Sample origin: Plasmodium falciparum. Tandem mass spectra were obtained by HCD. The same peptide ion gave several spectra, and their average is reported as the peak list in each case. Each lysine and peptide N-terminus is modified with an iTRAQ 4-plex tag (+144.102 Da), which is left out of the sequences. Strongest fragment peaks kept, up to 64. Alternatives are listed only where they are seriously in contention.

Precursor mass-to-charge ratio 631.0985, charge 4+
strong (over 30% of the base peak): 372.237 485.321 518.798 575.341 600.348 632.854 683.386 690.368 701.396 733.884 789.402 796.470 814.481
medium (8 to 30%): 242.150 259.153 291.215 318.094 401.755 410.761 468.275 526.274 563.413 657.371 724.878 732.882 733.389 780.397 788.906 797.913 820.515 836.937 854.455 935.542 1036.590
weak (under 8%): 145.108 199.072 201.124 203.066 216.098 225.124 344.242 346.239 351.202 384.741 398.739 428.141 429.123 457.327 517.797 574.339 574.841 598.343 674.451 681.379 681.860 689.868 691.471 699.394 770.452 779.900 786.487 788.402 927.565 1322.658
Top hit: NIIDTILQSDDITDEQKK [99%]
Elemental formula: C100[13C]9H185N26[15N]3O38
Explained intensity: 85%
Bond coverage: 17 of 17
Residues whose order the peaks leave open: none
Assigned peaks: b5-H2O at 683.386; y10++ at 733.884; b4 at 600.348; b5 at 701.396; y11-NH3++ at 789.402; y6++ at 518.798; y7++ at 575.341; y8++ at 632.854; b6-H2O at 796.470; y9++ at 690.368; b2 at 372.237; b3 at 485.321; b6 at 814.481; y4++ at 410.761; y11-H2O++ at 788.906; y11++ at 797.913; y6 at 1036.590; y1 at 291.215; y12++ at 854.455; b1 at 259.153; y4-H2O++ at 401.755; int LQ at 242.150; y5++ at 468.275; int SDD at 318.094; y4 at 820.515; y5 at 935.542; y2 at 563.413; y10-H2O++ at 724.878; b7 at 927.565; a6 at 786.487; y3 at 691.471; a2 at 344.242; intact tag at 145.108; a3 at 457.327; int SD at 203.066; y3++ at 346.239; y3-NH3 at 674.451; int QS at 216.098; y9-NH3++ at 681.860